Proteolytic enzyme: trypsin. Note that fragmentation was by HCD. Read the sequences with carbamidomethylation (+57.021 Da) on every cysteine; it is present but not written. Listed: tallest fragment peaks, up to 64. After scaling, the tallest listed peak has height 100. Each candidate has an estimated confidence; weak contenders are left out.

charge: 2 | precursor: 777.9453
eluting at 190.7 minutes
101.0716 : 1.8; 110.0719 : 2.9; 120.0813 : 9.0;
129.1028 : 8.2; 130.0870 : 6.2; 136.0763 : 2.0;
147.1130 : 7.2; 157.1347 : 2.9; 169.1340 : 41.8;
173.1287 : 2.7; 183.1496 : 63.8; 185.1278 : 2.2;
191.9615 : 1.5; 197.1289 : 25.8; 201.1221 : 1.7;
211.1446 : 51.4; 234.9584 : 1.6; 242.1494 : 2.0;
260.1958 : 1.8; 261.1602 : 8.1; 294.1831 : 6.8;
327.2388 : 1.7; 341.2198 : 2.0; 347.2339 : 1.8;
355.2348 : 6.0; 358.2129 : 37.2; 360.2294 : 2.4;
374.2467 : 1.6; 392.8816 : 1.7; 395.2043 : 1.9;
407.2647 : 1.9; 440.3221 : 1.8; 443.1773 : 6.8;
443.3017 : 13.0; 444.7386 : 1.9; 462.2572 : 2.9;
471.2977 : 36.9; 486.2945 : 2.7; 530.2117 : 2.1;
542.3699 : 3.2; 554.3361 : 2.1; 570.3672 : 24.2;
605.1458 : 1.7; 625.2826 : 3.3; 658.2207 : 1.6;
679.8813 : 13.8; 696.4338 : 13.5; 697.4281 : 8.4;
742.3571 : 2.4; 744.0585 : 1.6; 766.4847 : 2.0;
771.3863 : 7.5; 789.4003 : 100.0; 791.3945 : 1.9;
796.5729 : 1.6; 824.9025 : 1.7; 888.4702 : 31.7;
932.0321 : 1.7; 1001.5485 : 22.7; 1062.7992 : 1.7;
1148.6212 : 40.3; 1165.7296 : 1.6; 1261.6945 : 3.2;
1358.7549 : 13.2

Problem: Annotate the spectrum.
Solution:
y1	147.1130
y2	260.1958
y3	347.2339
y4	462.2572
y7	789.4003
y7++	395.2043
y8	888.4702
y8++	444.7386
y9	1001.5485
y10	1148.6212
y11	1261.6945
y12	1358.7549
y12++	679.8813
b2	197.1289
b3	294.1831
b4	407.2647
b5	554.3361
b7	766.4847
y1-H2O	129.1028
y1-NH3	130.0870
y7-H2O	771.3863
a2	169.1340
int SI-CO	173.1287
int PI-CO	183.1496
int SI	201.1221
int PI	211.1446
int IF	261.1602
int PIF	358.2129
int FLV	360.2294
int IFL	374.2467
int PTEN(deam)	443.1773
int PIFL	471.2977
int PTEN(deam)S	530.2117
int PIFLV	570.3672
imm. F	120.0813

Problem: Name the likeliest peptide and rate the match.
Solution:
1. PVPIFLVPTEN(deam)SIK: 98%

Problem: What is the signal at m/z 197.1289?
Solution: The annotation at m/z 197.1289 is b2, which stands for the first 2 residues (PV), charge 1+.